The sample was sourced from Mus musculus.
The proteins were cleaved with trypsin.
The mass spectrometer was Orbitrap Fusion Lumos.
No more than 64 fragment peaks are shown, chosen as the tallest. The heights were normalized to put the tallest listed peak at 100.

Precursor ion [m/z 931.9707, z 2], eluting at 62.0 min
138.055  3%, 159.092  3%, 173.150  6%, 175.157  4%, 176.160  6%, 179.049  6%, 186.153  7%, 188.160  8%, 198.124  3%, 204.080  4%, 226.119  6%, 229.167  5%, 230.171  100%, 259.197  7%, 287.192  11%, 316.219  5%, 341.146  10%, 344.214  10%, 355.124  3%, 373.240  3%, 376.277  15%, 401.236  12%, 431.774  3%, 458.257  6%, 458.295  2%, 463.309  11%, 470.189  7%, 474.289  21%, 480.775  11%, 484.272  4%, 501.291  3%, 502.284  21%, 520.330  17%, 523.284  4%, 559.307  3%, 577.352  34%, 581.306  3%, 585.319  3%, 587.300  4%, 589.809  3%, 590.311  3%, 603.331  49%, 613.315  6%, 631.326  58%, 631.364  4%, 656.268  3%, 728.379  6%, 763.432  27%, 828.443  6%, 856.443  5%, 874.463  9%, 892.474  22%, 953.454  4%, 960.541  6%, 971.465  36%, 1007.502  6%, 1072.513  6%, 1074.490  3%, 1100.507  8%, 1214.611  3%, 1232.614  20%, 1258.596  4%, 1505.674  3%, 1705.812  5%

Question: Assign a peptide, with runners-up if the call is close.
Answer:
#1 [TMT6plex]-GGGTEPQDEWGGSK[TMT6plex] [firm]

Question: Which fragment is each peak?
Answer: 376.277 [y1], 463.309 [y2], 520.330 [y3], 577.352 [y4], 763.432 [y5], 892.474 [y6], 1007.502 [y7], 1232.614 [y9], 287.192 [b1], 344.214 [b2], 401.236 [b3], 502.284 [b4], 631.326 [b5], 728.379 [b6], 856.443 [b7], 971.465 [b8], 1100.507 [b9], 874.463 [y6-H2O], 1214.611 [y9-H2O], 484.272 [b4-H2O], 613.315 [b5-H2O], 953.454 [b8-H2O], 259.197 [a1], 316.219 [a2], 373.240 [a3], 474.289 [a4], 603.331 [a5], 828.443 [a7], 1072.513 [a9], 198.124 [int PQ-CO], 226.119 [int PQ], 341.146 [int PQD], 470.189 [int EPQD], 656.268 [int PQDEW], 159.092 [immonium W], 230.171 [intact tag]

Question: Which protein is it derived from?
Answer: Neurabin-1 (Ppp1r9a, H3BJD6), residues 166 to 179.